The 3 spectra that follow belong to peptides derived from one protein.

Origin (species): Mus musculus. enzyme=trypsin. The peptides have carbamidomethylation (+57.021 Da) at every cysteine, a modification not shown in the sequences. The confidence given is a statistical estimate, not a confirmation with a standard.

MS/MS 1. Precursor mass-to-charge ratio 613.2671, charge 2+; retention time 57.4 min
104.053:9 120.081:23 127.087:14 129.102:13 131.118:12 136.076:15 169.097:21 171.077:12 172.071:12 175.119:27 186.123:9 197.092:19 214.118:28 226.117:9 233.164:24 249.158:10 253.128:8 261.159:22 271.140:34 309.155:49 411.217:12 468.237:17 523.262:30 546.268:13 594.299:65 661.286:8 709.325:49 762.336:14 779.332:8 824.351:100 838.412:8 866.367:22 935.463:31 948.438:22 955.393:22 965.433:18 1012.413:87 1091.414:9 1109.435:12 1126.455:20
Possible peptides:
  VNGMDDASNFR [0.99]
Matched peaks:
104.053 9 imm M
120.081 23 imm F
127.087 14 none
129.102 13 none
131.118 12 none
136.076 15 none
169.097 21 none
171.077 12 none
172.071 12 internal-NG
175.119 27 y1
186.123 9 a2
197.092 19 b2-NH3
214.118 28 b2
226.117 9 none
233.164 24 none
249.158 10 none
253.128 8 b3-H2O
261.159 22 none
271.140 34 b3
309.155 49 none
411.217 12 none
468.237 17 none
523.262 30 y4
546.268 13 none
594.299 65 y5
661.286 8 none
709.325 49 y6
762.336 14 none
779.332 8 none
824.351 100 y7
838.412 8 none
866.367 22 none
935.463 31 none
948.438 22 none
955.393 22 y8
965.433 18 none
1012.413 87 y9
1091.414 9 none
1109.435 12 y10-NH3
1126.455 20 y10

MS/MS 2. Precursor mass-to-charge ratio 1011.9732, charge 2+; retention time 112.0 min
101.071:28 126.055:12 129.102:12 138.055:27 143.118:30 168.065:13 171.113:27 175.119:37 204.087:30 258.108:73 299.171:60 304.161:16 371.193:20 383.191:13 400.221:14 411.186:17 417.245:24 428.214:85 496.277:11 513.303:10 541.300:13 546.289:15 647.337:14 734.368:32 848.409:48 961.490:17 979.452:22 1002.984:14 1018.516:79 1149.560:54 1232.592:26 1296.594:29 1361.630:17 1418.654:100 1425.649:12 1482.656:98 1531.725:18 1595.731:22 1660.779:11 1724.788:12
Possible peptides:
  GIQEIGEM[Oxidation]MGLNSTELER [0.98]
Matched peaks:
101.071 28 imm Q
126.055 12 none
129.102 12 none
138.055 27 none
143.118 30 a2
168.065 13 none
171.113 27 b2
175.119 37 y1
204.087 30 none
258.108 73 internal-QE
299.171 60 b3
304.161 16 y2
371.193 20 internal-IQE
383.191 13 none
400.221 14 y3-NH3
411.186 17 b4-NH3
417.245 24 y3
428.214 85 b4
496.277 11 none
513.303 10 a5
541.300 13 b5
546.289 15 y4
647.337 14 y5
734.368 32 y6
848.409 48 y7
961.490 17 y8
979.452 22 none
1002.984 14 none
1018.516 79 y9
1149.560 54 y10
1232.592 26 y11-CH4SO
1296.594 29 y11
1361.630 17 y12-CH4SO
1418.654 100 y13-CH4SO
1425.649 12 none
1482.656 98 y13
1531.725 18 none
1595.731 22 y14
1660.779 11 y15-CH4SO
1724.788 12 y15

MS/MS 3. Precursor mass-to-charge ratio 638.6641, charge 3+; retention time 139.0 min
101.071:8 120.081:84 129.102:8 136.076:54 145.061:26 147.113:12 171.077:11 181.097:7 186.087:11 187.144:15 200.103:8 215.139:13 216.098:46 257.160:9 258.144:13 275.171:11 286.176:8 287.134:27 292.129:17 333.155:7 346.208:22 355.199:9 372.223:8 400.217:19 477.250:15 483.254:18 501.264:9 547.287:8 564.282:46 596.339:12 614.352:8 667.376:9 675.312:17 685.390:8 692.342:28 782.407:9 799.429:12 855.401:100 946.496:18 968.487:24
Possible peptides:
  SGAALTLANFIYQSMAQK [0.99]
Matched peaks:
101.071 8 imm Q
120.081 84 imm F
129.102 8 y1-H2O
136.076 54 imm Y
145.061 26 b2
147.113 12 y1
171.077 11 none
181.097 7 none
186.087 11 internal-AN
187.144 15 internal-LT-CO
200.103 8 internal-AQ
215.139 13 internal-LT
216.098 46 b3
257.160 9 y2-H2O
258.144 13 y2-NH3
275.171 11 y2
286.176 8 internal-ALT
287.134 27 b4
292.129 17 internal-YQ
333.155 7 internal-ANF
346.208 22 y3
355.199 9 none
372.223 8 a5
400.217 19 b5
477.250 15 y4
483.254 18 b6-H2O
501.264 9 b6
547.287 8 none
564.282 46 y5
596.339 12 b7-H2O
614.352 8 b7
667.376 9 b8-H2O
675.312 17 y6-NH3
685.390 8 b8
692.342 28 y6
782.407 9 b9-NH3
799.429 12 b9
855.401 100 y7
946.496 18 b10
968.487 24 y8

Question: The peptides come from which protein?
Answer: Unconventional myosin-Ia (Myo1a, O88329).

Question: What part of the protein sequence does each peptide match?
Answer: VNGMDDASNFR (235-245), GIQEIGEMMGLNSTELER (298-315), SGAALTLANFIYQSMAQK (769-786).

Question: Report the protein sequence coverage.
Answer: Residue count: 47 covered of 1043 total (5%).